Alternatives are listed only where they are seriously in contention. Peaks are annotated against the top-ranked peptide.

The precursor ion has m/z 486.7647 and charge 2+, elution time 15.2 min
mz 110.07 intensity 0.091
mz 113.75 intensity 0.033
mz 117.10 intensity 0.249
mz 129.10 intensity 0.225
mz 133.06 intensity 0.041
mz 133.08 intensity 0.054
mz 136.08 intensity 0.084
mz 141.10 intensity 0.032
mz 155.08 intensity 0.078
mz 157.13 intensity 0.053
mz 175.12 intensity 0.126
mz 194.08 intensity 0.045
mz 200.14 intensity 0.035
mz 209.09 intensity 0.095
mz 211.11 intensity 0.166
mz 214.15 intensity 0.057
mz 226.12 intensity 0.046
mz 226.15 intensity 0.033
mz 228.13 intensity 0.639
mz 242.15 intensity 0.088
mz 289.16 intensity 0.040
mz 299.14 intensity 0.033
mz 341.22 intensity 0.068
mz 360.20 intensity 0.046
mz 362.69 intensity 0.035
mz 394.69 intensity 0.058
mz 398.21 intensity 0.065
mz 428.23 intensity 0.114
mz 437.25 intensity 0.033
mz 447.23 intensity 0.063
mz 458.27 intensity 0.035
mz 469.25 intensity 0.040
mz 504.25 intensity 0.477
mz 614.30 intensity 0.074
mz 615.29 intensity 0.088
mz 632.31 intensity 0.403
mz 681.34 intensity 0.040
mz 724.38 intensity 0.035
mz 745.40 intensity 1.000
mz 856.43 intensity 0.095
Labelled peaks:
- 175.12: y1+
- 200.14: a2+
- 211.11: b2-NH3+
- 214.15: int QL-CO
- 228.13: b2+
- 242.15: int QL
- 289.16: y3+
- 341.22: b3+
- 360.20: y4+
- 428.23: y9-H2O++
- 447.23: y5+
- 504.25: y6+
- 614.30: y7-H2O+
- 615.29: y7-NH3+
- 632.31: y7+
- 745.40: y8+
- 856.43: y9-NH3+
Possible peptides:
- VQLQGSAGGR: 0.99
Molecular formula: C39H69N15O14; Calculated monoisotopic mass: 971.5148 Da; Precursor mass error: +0.0 ppm; Share of listed intensity explained: 70%; Cleavages seen: 7 of 9; Protein: Uncharacterized protein Rv2001 (Rv2001, P9WLN5); Residues: 104-113; Neutral mass: 971.515 Da; Residues the ladder does not order: V1-Q2

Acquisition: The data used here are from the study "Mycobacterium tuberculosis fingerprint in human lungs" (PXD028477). Species in the dataset: Homo sapiens and Mycobacterium tuberculosis H37Rv. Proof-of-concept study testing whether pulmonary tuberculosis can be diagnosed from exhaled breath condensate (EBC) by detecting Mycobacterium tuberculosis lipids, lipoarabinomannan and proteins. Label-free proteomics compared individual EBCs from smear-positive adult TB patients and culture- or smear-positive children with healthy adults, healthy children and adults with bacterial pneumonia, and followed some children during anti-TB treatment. Sample conditions: material: exhaled breath condensate; extract: total protein, trypsin digest. Cleavage enzyme: trypsin. Acquisition instrument: Q Exactive HF-X.